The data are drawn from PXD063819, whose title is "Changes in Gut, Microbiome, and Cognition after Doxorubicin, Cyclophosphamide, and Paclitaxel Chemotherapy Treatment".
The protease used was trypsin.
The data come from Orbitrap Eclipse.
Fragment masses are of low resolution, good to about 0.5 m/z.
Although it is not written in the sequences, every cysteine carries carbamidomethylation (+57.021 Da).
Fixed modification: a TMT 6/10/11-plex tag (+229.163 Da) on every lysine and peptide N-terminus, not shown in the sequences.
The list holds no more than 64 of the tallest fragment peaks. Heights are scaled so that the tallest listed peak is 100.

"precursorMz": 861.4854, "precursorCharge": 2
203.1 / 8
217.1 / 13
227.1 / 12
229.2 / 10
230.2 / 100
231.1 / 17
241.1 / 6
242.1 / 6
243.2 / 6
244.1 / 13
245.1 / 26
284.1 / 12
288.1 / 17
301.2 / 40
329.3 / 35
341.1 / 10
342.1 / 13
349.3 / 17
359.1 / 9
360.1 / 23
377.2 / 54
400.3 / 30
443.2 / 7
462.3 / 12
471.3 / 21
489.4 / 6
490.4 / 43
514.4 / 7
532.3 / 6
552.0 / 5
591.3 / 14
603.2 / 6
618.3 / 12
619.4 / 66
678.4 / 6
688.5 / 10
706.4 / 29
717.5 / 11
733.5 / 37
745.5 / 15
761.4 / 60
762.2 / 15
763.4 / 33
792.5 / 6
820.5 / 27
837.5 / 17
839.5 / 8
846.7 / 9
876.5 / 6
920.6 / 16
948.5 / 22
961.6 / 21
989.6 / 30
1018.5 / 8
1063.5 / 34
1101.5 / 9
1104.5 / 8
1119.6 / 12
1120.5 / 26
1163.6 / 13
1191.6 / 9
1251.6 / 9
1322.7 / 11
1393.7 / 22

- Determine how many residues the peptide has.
  The peptide is 14 residues long.

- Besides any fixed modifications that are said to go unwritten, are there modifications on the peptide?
  No reportable modification.

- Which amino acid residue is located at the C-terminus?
  Arginine, symbol R.

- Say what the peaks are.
  y3 +TTR = 377.2, y4 +I = 490.4, y5 +L = 603.2, y7 +GT = 761.4, y8 +D = 876.5, y9 +L = 989.6, y10 +D = 1104.5, y11 +F = 1251.6, y12 +A = 1322.7, y13 +A = 1393.7, b1 +V = 329.3, b2 +A = 400.3, b3 +A = 471.3, b4 +F = 618.3, b5 +D = 733.5, b7 +LD = 961.6, b8 +G = 1018.5, b9 +T = 1119.6, y13-18^2 = 688.5, b9-18 = 1101.5, a1 = 301.2, a3 = 443.2, y7 isotope = 762.2

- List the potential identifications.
  1. VAAFDLDGTLITTR - almost certain

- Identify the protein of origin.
  Bifunctional polynucleotide phosphatase/kinase (Pnkp, Q9JLV6), residues 166 to 179.